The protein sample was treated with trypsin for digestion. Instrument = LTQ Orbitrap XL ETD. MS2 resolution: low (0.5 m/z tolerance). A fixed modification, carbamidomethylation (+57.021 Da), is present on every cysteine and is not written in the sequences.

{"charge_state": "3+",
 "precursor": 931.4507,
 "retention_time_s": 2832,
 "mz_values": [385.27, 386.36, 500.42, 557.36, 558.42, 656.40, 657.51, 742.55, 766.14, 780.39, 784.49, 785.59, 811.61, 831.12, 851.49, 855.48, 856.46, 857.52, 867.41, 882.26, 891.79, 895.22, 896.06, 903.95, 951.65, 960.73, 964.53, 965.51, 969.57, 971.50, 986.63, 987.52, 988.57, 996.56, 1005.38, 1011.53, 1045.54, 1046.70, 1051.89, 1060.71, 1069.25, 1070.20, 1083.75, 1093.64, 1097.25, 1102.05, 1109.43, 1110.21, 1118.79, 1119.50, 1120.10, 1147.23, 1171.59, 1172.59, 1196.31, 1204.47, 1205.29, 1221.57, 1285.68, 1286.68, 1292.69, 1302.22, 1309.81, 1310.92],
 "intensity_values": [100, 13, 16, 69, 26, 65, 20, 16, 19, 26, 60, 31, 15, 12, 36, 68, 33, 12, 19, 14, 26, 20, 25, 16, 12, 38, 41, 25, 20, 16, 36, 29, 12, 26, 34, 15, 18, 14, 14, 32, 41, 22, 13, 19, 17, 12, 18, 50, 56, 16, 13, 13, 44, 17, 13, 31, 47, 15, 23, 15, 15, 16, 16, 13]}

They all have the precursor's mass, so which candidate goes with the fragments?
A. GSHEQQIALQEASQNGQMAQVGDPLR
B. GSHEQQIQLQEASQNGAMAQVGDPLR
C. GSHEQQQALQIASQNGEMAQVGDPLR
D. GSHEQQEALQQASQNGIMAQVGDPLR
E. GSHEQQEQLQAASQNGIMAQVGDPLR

The peptide is GSHEQQIALQEASQNGQMAQVGDPLR (A). Matched b and y fragment ions: 24 for A, 16 for B, 18 for C, 16 for D and 15 for E.

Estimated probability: 0.99
Peaks accounted for: y3 +PLR at 385.27; y4 +D at 500.42; y5 +G at 557.36; y6 +V at 656.40; y7 +Q at 784.49; y8 +A at 855.48; y9 +M at 986.63; y11 +GQ at 1171.59; y12 +N at 1285.68; y18++ at 971.50; b7 at 780.39; b9 +AL at 964.53; b11 +QE at 1221.57; b12 +A at 1292.69; b15++ +SQN at 811.61; b17++ +GQ at 903.95; b18++ +M at 969.57; b19++ +A at 1005.38; b20++ +Q at 1069.25; b21++ +V at 1118.79; b22++ +G at 1147.23; b23++ +D at 1204.47; b25++ +PL at 1309.81; b16-H2O++ at 831.12; y3 isotope at 386.36; y5 isotope at 558.42; y6 isotope at 657.51; y7 isotope at 785.59; y8 isotope at 856.46; b9 isotope at 965.51; y11 isotope at 1172.59; y12 isotope at 1286.68